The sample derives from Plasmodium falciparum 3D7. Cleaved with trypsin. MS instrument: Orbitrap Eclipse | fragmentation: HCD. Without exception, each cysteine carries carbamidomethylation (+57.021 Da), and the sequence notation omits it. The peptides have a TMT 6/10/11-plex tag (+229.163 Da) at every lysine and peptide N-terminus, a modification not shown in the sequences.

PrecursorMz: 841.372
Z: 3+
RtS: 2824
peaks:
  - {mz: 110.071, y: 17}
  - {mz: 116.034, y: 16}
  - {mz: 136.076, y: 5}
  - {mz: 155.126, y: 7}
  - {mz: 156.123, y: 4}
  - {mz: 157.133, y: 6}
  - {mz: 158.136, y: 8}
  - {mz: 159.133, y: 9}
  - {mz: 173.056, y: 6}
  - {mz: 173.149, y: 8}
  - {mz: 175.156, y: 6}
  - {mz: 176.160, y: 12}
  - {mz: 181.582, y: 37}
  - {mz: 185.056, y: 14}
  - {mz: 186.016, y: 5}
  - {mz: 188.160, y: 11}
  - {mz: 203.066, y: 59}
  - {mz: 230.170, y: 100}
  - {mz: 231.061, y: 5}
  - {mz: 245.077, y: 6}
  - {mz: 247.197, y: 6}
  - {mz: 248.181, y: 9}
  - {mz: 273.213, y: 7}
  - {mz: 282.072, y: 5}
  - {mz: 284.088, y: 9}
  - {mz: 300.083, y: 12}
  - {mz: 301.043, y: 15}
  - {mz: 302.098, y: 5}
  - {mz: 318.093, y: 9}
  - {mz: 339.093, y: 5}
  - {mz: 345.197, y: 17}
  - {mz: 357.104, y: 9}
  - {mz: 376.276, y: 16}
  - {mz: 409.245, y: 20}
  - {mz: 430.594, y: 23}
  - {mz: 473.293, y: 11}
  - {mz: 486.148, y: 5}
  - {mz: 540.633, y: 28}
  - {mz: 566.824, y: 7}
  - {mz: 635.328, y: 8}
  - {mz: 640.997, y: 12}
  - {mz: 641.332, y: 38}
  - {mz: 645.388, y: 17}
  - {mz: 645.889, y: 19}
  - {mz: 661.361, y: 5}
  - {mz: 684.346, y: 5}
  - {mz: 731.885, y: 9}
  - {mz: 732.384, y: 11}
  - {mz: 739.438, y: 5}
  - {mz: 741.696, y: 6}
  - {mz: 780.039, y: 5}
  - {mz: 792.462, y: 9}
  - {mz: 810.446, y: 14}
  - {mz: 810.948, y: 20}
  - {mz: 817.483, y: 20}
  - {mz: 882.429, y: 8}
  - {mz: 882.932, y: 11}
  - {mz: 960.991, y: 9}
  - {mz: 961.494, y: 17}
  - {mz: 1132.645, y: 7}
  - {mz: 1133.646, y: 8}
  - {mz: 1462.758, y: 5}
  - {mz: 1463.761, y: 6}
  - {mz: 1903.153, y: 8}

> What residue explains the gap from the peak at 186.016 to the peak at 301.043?
They sit 115.027 apart, and that matches aspartate (D) (residue mass 115.027).

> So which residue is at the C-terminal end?
S, serine.

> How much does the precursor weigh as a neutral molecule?
Multiplying (m/z − 1.00728) by 3 gives a neutral mass of 2521.094 Da.

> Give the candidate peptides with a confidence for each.
DKDKDNTDEGDEGDDS[Phospho]
Confidence: confident, 99%

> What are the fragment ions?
{"y1": 186.016, "y2-H3PO4": 203.066, "intact tag": 230.170, "int DEG-H2O": 284.088, "y2": 301.043, "int DEG": 302.098, "y3-H3PO4": 318.093, "b1": 345.197, "b3++": 409.245, "b5++": 645.388, "b5++ 13C": 645.889, "b8++": 810.446, "b8++ 13C": 810.948, "b3": 817.483, "b11++": 960.991, "b11++ 13C": 961.494}

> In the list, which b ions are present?
b1, b3, b5, b8 and b11.

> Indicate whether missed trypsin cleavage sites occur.
The chain stayed uncut after K2 and K4, which makes 2.

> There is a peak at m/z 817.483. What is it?
m/z 817.483 is due to b3, that is, the first 3 residues (DKD), charge 1+.